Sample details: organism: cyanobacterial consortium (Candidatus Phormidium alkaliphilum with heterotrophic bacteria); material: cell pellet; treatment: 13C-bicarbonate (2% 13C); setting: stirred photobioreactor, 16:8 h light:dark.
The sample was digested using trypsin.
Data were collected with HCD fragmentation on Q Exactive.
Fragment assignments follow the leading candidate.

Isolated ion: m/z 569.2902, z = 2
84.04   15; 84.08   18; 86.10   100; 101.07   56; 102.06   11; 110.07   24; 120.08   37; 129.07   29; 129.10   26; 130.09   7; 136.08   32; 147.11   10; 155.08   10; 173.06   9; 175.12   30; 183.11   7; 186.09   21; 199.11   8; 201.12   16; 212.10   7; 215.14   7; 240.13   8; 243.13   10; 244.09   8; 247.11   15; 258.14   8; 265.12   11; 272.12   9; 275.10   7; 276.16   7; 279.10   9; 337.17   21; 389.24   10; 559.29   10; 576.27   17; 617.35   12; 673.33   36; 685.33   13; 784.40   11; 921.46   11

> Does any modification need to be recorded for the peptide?
No.

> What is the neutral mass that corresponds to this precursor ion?
Mass (neutral) 1136.566 Da, computed as (m/z − 1.00728) × 2.

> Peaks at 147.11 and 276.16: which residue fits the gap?
The two peaks differ by 129.05; this matches glutamate (E), residue mass 129.04.

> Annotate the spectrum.
147.11 y1 +K, 276.16 y2 +E, 389.24 y3 +I, 617.35 y5 +EV, 129.10 y1-H2O, 130.09 y1-NH3, 258.14 y2-H2O, 275.10 b2-H2O, 102.06 a1, 265.12 a2, 84.04 immonium E-H2O, 84.08 immonium K-NH3, 86.10 immonium L/I, 136.08 immonium Y

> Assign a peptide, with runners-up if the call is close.
EYDIEVIEK
Confidence: very strong, 98%
Lower-ranked matches: none in contention

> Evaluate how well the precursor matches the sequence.
By calculation the m/z is 569.2873, which means an error of +5.0 ppm.

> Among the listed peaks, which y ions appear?
y1, y2, y3 and y5.